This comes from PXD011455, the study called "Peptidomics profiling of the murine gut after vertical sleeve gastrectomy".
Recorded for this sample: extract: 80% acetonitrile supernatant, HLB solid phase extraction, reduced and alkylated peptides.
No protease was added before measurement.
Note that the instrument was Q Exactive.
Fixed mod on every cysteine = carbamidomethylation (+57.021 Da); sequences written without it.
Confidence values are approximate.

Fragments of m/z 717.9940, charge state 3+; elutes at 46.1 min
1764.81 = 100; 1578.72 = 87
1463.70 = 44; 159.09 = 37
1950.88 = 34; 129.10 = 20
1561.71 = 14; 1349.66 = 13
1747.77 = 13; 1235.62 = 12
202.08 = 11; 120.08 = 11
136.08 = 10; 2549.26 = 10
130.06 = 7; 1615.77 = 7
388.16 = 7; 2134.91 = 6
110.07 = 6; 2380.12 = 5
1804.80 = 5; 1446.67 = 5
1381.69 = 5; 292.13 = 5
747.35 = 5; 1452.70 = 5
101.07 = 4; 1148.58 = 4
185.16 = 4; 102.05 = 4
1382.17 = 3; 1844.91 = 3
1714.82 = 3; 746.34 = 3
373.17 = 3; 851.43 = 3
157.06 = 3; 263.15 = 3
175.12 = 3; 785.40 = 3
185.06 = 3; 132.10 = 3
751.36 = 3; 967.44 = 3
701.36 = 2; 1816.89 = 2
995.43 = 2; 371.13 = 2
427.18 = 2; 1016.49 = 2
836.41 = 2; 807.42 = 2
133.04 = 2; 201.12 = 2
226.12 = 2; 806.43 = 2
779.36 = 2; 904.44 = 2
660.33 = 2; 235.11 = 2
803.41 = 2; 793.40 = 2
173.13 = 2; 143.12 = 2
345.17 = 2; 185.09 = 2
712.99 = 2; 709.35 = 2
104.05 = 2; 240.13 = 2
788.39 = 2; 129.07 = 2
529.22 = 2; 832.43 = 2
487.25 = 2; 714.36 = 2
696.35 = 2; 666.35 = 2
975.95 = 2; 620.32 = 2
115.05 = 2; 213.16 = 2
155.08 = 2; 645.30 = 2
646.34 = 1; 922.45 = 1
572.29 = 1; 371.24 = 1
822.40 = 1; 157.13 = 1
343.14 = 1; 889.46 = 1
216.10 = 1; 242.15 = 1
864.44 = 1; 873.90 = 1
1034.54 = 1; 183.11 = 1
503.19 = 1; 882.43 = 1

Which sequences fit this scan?
SNWWDNNSNQVAFSRGNR
Posterior probability: 99%

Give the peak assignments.
m/z 101.07: immonium Q
m/z 120.08: immonium F
m/z 159.09: immonium W
m/z 175.12: y1
m/z 185.06: b2-NH3
m/z 202.08: b2
m/z 235.11: FS internal
m/z 345.17: WW-CO internal
m/z 371.13: b3-NH3
m/z 373.17: WW internal
m/z 388.16: b3
m/z 572.29: y5-NH3
m/z 807.42: y7
m/z 873.90: y15-H2O 2+
m/z 889.46: y8-NH3
m/z 967.44: y16-NH3 2+
m/z 975.95: y16 2+
m/z 1034.54: y9
m/z 1148.58: y10
m/z 1235.62: y11
m/z 1349.66: y12
m/z 1446.67: y13-NH3
m/z 1463.70: y13
m/z 1561.71: y14-NH3
m/z 1578.72: y14
m/z 1747.77: y15-NH3
m/z 1764.81: y15
m/z 1950.88: y16

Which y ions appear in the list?
y1, y7, y9, y10, y11, y12, y13, y14, y15 and y16.